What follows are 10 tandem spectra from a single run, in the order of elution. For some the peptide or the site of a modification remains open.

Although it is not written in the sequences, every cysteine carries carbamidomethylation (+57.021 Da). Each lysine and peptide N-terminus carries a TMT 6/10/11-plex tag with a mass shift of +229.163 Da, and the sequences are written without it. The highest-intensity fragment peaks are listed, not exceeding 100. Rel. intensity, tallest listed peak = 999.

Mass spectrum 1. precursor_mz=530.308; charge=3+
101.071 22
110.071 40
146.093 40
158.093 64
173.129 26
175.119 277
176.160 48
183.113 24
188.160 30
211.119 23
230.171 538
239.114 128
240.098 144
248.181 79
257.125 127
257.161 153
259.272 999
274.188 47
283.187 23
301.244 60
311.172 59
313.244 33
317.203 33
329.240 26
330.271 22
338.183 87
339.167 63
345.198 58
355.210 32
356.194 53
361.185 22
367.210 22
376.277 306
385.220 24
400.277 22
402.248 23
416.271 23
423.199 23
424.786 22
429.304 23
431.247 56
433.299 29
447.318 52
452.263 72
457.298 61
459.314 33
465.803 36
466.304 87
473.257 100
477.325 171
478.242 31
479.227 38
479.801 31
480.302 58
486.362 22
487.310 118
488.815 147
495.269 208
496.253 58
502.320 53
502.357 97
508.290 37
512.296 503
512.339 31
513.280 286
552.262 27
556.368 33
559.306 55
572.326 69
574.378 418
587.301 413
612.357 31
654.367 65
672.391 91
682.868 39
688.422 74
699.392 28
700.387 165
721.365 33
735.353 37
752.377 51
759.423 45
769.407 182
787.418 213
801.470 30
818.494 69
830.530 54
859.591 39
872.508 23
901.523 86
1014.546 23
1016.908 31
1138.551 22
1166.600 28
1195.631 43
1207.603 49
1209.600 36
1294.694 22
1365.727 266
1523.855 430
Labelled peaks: 376.277 (y_1 +K); 477.325 (y_2 +T); 574.378 (y_3 +P); 688.422 (y_4 +N); 345.198 (b_1 +D); 473.257 (b_2 +Q); 587.301 (b_3 +N); 700.387 (b_4 +L); 787.418 (b_5 +S); 1014.546 (b_7 +LN); 459.314 (y_2-H2O); 556.368 (y_3-H2O); 769.407 (b_5-H2O); 317.203 (a_1); 559.306 (a_3); 672.391 (a_4); 759.423 (a_5); 356.194 (int. QNL); 101.071 (imm. Q); 230.171 (intact tag)
Candidate peptides:
* DQNLSLNPTK isolated at M+1: 99%

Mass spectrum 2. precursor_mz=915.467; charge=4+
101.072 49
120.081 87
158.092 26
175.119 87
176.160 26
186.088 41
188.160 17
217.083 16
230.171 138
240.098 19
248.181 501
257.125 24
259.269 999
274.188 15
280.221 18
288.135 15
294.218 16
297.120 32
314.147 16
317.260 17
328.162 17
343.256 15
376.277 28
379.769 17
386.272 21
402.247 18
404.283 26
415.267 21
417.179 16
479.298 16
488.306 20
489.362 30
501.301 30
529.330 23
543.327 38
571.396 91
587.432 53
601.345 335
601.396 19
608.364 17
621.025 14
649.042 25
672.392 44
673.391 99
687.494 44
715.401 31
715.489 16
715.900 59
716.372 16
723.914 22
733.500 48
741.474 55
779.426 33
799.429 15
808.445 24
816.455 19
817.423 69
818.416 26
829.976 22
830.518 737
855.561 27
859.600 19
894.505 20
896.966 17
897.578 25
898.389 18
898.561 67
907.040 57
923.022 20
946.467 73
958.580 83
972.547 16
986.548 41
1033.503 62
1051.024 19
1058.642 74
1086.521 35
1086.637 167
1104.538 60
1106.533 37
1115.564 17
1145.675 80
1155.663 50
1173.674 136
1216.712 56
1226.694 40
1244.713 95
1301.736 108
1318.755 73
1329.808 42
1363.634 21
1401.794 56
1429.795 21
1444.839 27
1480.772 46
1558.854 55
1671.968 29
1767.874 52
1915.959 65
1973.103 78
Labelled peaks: 376.277 (y_1 +K); 1051.024 (y_17++); 587.432 (b_1 +K); 294.218 (b_1++); 715.489 (b_2 +Q); 830.518 (b_3 +N(+0.98)); 958.580 (b_4 +Q); 1086.637 (b_5 +Q); 1173.674 (b_6 +S); 1244.713 (b_7 +A); 779.426 (b_11++); 986.548 (y_7-NH3); 1155.663 (b_6-H2O); 1226.694 (b_7-H2O); 687.494 (a_2); 1058.642 (a_5); 1145.675 (a_6); 1216.712 (a_7); 257.125 (int. AGQ); 314.147 (int. QGQ); 328.162 (int. AQQ); 101.072 (imm. Q); 120.081 (imm. F); 230.171 (intact tag)
Candidate peptides:
* KQN(+0.98)QQSAAGQGQFGTEFASETNAQQVSK isolated at M+1: 20%
* KQN(+0.98)QQSAAGQGQFGTEFASETN(+0.98)AQQVSK: 20%
* KQN(+0.98)QQSAAGQGQ(+0.98)FGTEFASETNAQQVSK: 15%
* KQN(+0.98)QQSAAGQGQFGTEFASETNAQ(+0.98)QVSK: 5%

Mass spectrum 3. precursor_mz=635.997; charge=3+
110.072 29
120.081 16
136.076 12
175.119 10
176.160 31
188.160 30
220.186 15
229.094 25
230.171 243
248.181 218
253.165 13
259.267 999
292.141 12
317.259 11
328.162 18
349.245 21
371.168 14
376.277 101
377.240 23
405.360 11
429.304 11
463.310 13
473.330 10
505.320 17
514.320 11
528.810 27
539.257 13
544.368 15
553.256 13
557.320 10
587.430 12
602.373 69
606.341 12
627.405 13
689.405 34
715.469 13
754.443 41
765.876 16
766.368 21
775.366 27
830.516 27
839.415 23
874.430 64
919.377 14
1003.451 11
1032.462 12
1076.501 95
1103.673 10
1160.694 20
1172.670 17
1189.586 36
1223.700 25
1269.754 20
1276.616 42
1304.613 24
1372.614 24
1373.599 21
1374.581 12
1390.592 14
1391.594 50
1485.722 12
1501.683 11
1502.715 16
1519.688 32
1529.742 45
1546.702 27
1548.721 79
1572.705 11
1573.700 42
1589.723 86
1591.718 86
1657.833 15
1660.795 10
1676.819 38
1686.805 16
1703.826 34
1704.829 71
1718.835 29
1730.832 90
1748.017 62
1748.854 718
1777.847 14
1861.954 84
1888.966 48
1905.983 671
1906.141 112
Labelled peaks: no assignments
Candidate peptides: no peptide assigned

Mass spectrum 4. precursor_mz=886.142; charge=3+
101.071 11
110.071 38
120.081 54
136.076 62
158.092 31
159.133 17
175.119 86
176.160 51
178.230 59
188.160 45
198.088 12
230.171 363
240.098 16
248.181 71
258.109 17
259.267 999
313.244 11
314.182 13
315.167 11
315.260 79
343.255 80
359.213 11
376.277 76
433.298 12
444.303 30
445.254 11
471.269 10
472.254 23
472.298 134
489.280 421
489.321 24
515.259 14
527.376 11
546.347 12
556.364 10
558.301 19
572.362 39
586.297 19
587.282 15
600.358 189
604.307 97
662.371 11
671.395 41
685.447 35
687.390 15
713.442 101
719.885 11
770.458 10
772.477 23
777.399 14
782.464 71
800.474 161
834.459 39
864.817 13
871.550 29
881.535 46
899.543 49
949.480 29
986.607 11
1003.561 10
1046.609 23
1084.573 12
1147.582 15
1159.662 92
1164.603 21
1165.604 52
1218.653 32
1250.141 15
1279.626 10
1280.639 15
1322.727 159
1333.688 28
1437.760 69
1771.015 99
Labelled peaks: 175.119 (y_1 +R); 489.280 (y_5); 604.307 (y_6 +D); 1159.662 (y_9 +PTK); 1322.727 (y_10 +Y); 1437.760 (y_11 +D); 343.255 (b_1 +L); 472.298 (b_2 +E); 600.358 (b_3 +Q); 713.442 (b_4 +L); 800.474 (b_5 +S); 899.543 (b_6 +V); 1046.609 (b_7 +F); 1218.653 (b_9 +GN(+0.98)); 1333.688 (b_10 +D); 158.092 (y_1-NH3); 314.182 (y_3-NH3); 471.269 (y_5-H2O); 472.254 (y_5-NH3); 586.297 (y_6-H2O); 587.282 (y_6-NH3); 782.464 (b_5-H2O); 881.535 (b_6-H2O); 315.260 (a_1); 444.303 (a_2); 572.362 (a_3); 685.447 (a_4); 772.477 (a_5); 871.550 (a_6); 240.098 (int. EQ-H2O); 258.109 (int. EQ); 315.167 (int. GTGV); 556.364 (int. PTK); 671.395 (int. PTKD); 101.071 (imm. Q); 120.081 (imm. F); 136.076 (imm. Y); 230.171 (intact tag)
Candidate peptides:
* LEQLSVFGN(+0.98)DYPTKDGTGVR isolated at M+1: 90%

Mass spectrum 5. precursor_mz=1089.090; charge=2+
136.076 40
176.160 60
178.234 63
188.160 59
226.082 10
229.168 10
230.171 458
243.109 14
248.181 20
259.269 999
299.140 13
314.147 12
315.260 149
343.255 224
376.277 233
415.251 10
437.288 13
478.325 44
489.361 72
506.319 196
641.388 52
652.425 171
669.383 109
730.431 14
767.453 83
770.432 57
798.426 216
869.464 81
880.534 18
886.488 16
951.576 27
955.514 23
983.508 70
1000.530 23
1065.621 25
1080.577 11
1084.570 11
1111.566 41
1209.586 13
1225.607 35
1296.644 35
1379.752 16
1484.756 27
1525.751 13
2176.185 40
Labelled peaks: 376.277 (y_1 +K); 489.361 (y_2 +I); 652.425 (y_3 +Y); 767.453 (y_4 +D); 880.534 (y_5 +I); 951.576 (y_6 +A); 1065.621 (y_7 +N); 343.255 (b_1 +L); 506.319 (b_2 +Y); 669.383 (b_3 +Y); 798.426 (b_4 +E); 869.464 (b_5 +A); 983.508 (b_6 +N); 1111.566 (b_7 +Q); 1225.607 (b_8 +N); 1296.644 (b_9 +A); 315.260 (a_1); 478.325 (a_2); 641.388 (a_3); 770.432 (a_4); 955.514 (a_6); 2176.185 (precursor); 243.109 (int. NQ); 314.147 (int. ANQ); 136.076 (imm. Y); 230.171 (intact tag)
Candidate peptides:
* LYYEANQNAIDYIK isolated at M+1: 99%

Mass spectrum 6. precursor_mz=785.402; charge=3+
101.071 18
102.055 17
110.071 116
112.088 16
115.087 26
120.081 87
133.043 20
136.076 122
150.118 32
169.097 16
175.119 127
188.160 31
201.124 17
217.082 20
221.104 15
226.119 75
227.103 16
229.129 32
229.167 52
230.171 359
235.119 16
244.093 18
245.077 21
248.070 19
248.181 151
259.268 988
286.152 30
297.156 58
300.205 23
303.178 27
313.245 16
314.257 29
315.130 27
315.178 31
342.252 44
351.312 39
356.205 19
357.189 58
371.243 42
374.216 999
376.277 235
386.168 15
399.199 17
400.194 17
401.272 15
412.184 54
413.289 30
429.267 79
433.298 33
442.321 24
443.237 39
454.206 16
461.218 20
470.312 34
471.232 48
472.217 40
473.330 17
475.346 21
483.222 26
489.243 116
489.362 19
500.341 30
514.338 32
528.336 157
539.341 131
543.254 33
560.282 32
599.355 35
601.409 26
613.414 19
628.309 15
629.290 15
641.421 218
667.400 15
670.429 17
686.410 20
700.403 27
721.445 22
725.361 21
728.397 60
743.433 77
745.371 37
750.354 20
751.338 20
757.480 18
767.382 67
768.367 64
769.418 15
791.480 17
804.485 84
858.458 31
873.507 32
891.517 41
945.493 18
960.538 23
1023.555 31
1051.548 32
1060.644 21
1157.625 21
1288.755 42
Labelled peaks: 376.277 (y_1 +K); 539.341 (y_2 +Y); 686.410 (y_3 +F); 743.433 (y_4 +G); 858.458 (y_5 +N(+0.98)); 945.493 (y_6 +S); 429.267 (b_2 +AQ); 528.336 (b_3 +V); 641.421 (b_4 +L); 804.485 (b_5 +Y); 891.517 (b_6 +S); 1051.548 (b_7 +C); 873.507 (b_6-H2O); 401.272 (a_2); 500.341 (a_3); 1023.555 (a_7); 101.071 (imm. Q); 102.055 (imm. E); 120.081 (imm. F); 133.043 (imm. C(cam)); 136.076 (imm. Y); 230.171 (intact tag)
Candidate peptides:
* AQVLYSCIDESN(+0.98)GFYK isolated at M+1: 90%

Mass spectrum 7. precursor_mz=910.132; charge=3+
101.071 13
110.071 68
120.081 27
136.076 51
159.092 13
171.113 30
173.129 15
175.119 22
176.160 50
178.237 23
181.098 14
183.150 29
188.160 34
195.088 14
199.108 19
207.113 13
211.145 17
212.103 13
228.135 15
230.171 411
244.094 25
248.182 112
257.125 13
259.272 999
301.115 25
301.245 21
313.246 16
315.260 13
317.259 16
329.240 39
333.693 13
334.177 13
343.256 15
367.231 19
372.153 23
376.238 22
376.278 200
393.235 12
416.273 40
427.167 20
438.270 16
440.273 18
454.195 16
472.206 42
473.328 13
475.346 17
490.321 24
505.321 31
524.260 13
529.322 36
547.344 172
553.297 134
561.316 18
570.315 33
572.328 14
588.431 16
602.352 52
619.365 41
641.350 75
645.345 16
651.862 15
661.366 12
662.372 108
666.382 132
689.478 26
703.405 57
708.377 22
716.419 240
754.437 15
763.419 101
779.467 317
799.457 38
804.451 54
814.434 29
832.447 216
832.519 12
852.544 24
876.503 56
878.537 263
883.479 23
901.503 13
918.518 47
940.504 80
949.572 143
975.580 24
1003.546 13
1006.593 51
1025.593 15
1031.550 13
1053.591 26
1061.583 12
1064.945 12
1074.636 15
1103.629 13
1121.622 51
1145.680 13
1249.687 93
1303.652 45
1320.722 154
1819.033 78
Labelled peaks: 376.278 (y_1 +K); 505.321 (y_2 +E); 619.365 (y_3 +N); 716.419 (y_4 +P); 329.240 (b_1 +V); 416.273 (b_2 +S); 602.352 (b_3 +W); 703.405 (b_4 +T); 832.447 (b_5 +E); 1303.652 (b_10); 799.457 (y_5-CH4SO); 814.434 (b_5-H2O); 301.245 (a_1); 804.451 (a_5); 120.081 (imm. F); 159.092 (imm. W); 230.171 (intact tag)
Candidate peptides:
* VSWTEPTGTDVSLNFM(+15.99)PNEK isolated at M+2: 95%

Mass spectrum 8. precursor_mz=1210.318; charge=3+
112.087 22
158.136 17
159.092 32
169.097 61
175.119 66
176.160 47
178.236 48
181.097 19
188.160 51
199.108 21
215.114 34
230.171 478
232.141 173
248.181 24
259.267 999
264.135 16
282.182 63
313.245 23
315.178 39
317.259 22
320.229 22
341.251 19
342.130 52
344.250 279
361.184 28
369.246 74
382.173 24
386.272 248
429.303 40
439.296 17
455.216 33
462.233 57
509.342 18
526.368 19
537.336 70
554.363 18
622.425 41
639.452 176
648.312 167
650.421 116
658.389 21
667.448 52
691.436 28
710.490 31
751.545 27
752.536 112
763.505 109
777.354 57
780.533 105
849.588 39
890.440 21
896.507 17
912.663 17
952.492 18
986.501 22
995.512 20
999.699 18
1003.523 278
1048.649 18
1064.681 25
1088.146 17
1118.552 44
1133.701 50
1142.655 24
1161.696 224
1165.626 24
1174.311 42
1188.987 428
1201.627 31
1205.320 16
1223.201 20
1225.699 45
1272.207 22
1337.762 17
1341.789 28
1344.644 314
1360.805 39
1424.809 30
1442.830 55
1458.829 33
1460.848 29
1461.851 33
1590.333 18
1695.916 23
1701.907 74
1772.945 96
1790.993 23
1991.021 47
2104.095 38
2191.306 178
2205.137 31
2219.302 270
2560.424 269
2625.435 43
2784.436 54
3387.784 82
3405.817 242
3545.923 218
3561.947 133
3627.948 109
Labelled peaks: 175.119 (y_1 +R); 232.141 (y_2 +G); 361.184 (y_3 +E); 181.097 (y_3++); 462.233 (y_4 +T); 648.312 (y_5 +W); 777.354 (y_6 +E); 890.440 (y_7 +I); 1003.523 (y_8 +L); 1118.552 (y_9 +D); 1344.644 (y_11 +PE); 1701.907 (y_12 +K); 1772.945 (y_13 +A); 386.272 (b_1 +R); 554.363 (b_3 +PA); 667.448 (b_4 +I); 780.533 (b_5 +L); 439.296 (b_6++ +P); 1225.699 (b_9 +M(+15.99)SN); 215.114 (y_2-NH3); 986.501 (y_8-NH3); 537.336 (b_3-NH3); 650.421 (b_4-NH3); 763.505 (b_5-NH3); 1161.696 (b_9-CH4SO); 1460.848 (b_12-CH4SO); 526.368 (a_3); 639.452 (a_4); 752.536 (a_5); 282.182 (int. PAI); 342.130 (int. PED); 455.216 (int. PEDL); 112.087 (imm. R-NH3); 159.092 (imm. W); 230.171 (intact tag); 1461.851 (b_12-CH4SO M+1)
Candidate peptides:
* RPAILPM(+15.99)SNPTTLSEAKPEDLIEWTEGR isolated at M+3: 99%

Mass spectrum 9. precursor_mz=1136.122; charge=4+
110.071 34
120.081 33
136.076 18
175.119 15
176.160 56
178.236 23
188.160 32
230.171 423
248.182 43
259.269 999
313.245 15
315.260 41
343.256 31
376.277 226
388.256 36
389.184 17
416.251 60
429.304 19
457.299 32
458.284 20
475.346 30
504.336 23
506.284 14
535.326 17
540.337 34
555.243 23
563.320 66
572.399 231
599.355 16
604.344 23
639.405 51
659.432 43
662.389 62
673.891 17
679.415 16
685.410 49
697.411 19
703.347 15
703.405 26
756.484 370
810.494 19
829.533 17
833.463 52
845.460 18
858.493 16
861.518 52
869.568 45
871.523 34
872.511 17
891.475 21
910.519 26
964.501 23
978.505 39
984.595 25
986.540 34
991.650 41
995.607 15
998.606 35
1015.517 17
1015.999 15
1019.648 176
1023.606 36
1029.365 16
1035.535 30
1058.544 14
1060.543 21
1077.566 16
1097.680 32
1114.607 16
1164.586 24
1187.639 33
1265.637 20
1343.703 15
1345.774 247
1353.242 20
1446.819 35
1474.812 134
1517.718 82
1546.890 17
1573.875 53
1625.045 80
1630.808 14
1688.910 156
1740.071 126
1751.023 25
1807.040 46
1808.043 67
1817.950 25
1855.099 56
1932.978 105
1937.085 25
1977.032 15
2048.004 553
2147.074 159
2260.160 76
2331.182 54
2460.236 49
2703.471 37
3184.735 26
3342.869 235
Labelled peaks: 376.277 (y_1 +K); 475.346 (y_2 +V); 572.399 (y_3 +P); 659.432 (y_4 +S); 756.484 (y_5 +P); 869.568 (y_6 +I); 998.606 (y_7 +E); 1097.680 (y_8 +V); 1625.045 (y_11 +KAV); 1740.071 (y_12 +D); 1855.099 (y_13 +N(+0.98)); 416.251 (b_1 +W); 563.320 (b_2 +F); 662.389 (b_3 +V); 1019.648 (b_4 +K); 1345.774 (b_7 +PND); 1474.812 (b_8 +E); 1573.875 (b_9 +V); 1688.910 (b_10 +D); 1817.950 (b_11 +E); 1932.978 (b_12 +D); 2048.004 (b_13 +D); 2147.074 (b_14 +V); 2260.160 (b_15 +L); 2331.182 (b_16 +A); 2460.236 (b_17 +E); 540.337 (y_8-H2O++); 1015.999 (b_13-NH3++); 1977.032 (b_29-NH3++); 388.256 (a_1); 535.326 (a_2); 991.650 (a_4); 1446.819 (a_8); 429.304 (int. KA); 555.243 (int. PNDEV); 120.081 (imm. F); 230.171 (intact tag)
Candidate peptides:
* WFVKPNDEVDEDDVLAEVQN(+0.98)DKAVVEIPSPVK: 55%
* WFVKPNDEVDEDDVLAEVQNDKAVVEIPSPVK isolated at M+1: 30%
A deamidated peptide is hard to tell from a heavier isotope of the unmodified one.

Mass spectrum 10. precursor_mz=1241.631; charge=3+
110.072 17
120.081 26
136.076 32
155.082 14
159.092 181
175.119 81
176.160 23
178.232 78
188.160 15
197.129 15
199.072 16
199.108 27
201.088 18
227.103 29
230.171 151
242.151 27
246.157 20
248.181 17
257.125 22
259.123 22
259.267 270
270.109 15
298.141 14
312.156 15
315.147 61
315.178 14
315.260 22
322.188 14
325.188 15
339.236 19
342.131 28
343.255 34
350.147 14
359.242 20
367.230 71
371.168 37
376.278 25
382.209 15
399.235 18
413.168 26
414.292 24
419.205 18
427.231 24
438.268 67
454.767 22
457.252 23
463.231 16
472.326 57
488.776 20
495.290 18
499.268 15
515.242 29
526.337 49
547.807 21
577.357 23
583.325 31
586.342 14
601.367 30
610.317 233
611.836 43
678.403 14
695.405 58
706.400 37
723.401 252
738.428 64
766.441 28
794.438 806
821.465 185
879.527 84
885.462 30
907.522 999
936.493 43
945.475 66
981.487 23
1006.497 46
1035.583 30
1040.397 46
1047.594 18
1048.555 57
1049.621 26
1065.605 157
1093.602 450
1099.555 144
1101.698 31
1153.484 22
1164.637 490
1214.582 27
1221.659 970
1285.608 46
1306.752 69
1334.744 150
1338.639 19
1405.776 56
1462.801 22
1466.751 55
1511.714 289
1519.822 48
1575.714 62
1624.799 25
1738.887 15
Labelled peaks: 175.119 (y_1 +R); 246.157 (y_2 +A); 359.242 (y_3 +I); 472.326 (y_4 +I); 601.367 (y_5 +E); 738.428 (y_6 +H); 885.462 (y_7 +M(+15.99)); 1575.714 (y_13); 367.230 (b_1 +H); 438.268 (b_2 +A); 495.290 (b_3 +G); 610.317 (b_4 +D); 723.401 (b_5 +I); 794.438 (b_6 +A); 907.522 (b_7 +L); 1093.602 (b_8 +W); 1164.637 (b_9 +A); 1221.659 (b_10 +G); 1334.744 (b_11 +L); 1405.776 (b_12 +A); 1462.801 (b_13 +G); 1519.822 (b_14 +G); 821.465 (y_7-CH4SO); 936.493 (y_8-CH4SO); 1099.555 (y_9-CH4SO); 1214.582 (y_10-CH4SO); 1511.714 (y_13-CH4SO); 1624.799 (y_14-CH4SO); 339.236 (a_1); 695.405 (a_5); 766.441 (a_6); 879.527 (a_7); 1065.605 (a_8); 1306.752 (a_11); 199.108 (int. PE-CO); 201.088 (int. AE); 227.103 (int. PE); 242.151 (int. AGL); 257.125 (int. AGGA); 298.141 (int. PEA); 315.147 (int. WAG); 413.168 (int. PEAD); 110.072 (imm. H); 136.076 (imm. Y); 159.092 (imm. W); 230.171 (intact tag)
Candidate peptides:
* HAGDIALWAGLAGGAESILIPEADYDM(+15.99)HEIIAR isolated at M+2: 99%

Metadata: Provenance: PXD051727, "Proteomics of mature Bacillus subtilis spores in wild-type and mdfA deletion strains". Sample species: Bacillus subtilis PY79. Recorded for this sample: strain: PY79; material: mature spores; extract: high pH reversed-phase peptide fraction; fraction: 4. Protease for the digest: trypsin. Acquisition instrument: Orbitrap Fusion.